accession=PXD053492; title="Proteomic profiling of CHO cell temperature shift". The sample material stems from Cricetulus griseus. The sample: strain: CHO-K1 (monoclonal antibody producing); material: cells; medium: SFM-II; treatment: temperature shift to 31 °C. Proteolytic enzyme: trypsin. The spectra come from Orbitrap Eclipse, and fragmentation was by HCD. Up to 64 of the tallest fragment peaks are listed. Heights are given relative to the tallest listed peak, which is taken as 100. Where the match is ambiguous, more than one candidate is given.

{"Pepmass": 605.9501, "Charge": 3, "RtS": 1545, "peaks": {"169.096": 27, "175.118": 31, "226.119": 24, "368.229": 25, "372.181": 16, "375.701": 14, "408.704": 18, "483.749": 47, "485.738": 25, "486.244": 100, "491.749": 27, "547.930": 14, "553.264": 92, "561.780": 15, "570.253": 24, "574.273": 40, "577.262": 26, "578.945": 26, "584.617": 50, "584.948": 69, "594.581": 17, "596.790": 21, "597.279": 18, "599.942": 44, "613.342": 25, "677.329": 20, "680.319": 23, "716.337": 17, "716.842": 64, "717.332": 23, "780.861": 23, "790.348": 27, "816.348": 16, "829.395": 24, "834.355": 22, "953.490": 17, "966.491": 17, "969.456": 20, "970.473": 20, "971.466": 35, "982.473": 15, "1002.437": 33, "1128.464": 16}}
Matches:
1. SREESSGTPAHQM(+15.99)NLR (fairly high, 90%)
Modified residues: oxidation on M13; Formula: C71H118N26O28S; Calculated monoisotopic mass: 1814.8330 Da; Bond coverage: 4 of 15; Measured neutral mass: 1814.828 Da; Residues whose order the peaks leave open: S1-T8, P9-A10, Q12-L15
Fragment matches:
  175.12 y1
  491.75 y8^2
  561.78 y10-18^2
  570.25 b11^2
  584.62 precursor-64^3
  584.95 precursor-64^3+i
  599.94 precursor-18^3
  677.33 y5
  816.35 b8-18
  834.36 b8
  982.47 y8
  1002.44 b10